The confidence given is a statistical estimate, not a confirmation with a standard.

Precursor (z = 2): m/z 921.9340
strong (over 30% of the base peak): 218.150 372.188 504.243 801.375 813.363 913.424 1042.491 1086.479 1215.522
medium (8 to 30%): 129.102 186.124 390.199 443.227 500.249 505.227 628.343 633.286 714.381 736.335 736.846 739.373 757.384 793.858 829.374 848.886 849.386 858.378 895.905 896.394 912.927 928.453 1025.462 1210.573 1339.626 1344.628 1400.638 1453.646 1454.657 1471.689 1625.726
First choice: GKADAGKEGNNPAENGDAK [near certain, 99%]
Mods: none | Bond coverage: 14 of 18 | Organism: Homo sapiens | Residues the ladder does not order: G1-K2, G9-N10, P12-A13, G16-D17
Interpreted peaks: 129.102 y1-H2O; 186.124 b2; 218.150 y2; 372.188 b4; 390.199 y4; 443.227 b5; 500.249 b6; 504.243 y5; 628.343 b7; 633.286 y6; 736.335 y15++; 739.373 b8-H2O; 757.384 b8; 793.858 y16++; 801.375 y8; 813.363 b17++; 829.374 y17++; 848.886 b18++; 849.386 b18++ iso1; 912.927 precursor-H2O++; 913.424 precursor-NH3++; 928.453 b10; 1025.462 b11-NH3; 1042.491 b11; 1086.479 y11; 1210.573 b13; 1215.522 y12; 1339.626 b14; 1400.638 y14; 1454.657 y15-NH3; 1471.689 y15; 1625.726 b17

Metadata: Sample species: Homo sapiens. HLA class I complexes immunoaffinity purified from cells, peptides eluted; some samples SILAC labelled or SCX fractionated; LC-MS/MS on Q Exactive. Conditions of this sample: strain: HCC1937; material: cells; extract: HLA class I bound peptides (immunoprecipitation); method: Q Exactive. Method used for fragmentation: HCD.